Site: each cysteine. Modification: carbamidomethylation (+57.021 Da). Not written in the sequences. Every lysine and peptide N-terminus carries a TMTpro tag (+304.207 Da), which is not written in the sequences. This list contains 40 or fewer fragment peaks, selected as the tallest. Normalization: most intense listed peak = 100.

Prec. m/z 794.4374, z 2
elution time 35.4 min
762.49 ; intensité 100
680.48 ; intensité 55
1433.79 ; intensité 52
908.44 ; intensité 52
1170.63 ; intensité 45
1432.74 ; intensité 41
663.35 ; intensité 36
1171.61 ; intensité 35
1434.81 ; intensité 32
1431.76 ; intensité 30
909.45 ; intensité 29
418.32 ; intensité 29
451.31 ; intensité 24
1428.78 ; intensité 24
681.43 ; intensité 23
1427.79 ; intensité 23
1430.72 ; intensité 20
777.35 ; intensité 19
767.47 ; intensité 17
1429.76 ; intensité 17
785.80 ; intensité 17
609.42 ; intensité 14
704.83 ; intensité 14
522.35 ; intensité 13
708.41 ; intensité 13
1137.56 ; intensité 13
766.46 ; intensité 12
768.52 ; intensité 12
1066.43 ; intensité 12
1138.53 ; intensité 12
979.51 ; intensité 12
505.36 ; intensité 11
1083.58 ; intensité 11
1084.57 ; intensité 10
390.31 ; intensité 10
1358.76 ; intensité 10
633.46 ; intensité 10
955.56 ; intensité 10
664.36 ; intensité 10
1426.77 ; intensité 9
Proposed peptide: ISGACDASAK - 99%
Modifications: only the fixed ones; Mass error: +1.2 ppm; Share of listed intensity explained: 42%; Cleavages seen: 7 of 9; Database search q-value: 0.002; Source protein: Guanine nucleotide-binding protein G(I)/G(S)/G(T) subunit beta-3 (GNB3, P16520); Residues: 200-209; Species: Homo sapiens
Labelled peaks: 390.31 -> a1 | 418.32 -> b1 | 451.31 -> y1 | 505.36 -> b2 | 522.35 -> y2 | 609.42 -> y3 | 633.46 -> b4 | 680.48 -> y4 | 681.43 -> y4 isotope | 908.44 -> b6 | 909.45 -> b6 isotope | 955.56 -> y6 | 979.51 -> b7 | 1083.58 -> y8 | 1137.56 -> b9 | 1170.63 -> y9 | 1171.61 -> y9 isotope

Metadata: The biological material was derived from Homo sapiens. Experimental condition: material: retina (macular punch inferior to fovea); mixed in multiplex: post-mortem interval 12 h and 18 h, 7 donors; fraction: high pH fraction 26% acetonitrile. The proteins were cleaved with trypsin. The mass spectrometer used was Orbitrap Eclipse, with CID as the fragmentation method. Fragments were measured at unit resolution, so match them within 0.5 m/z.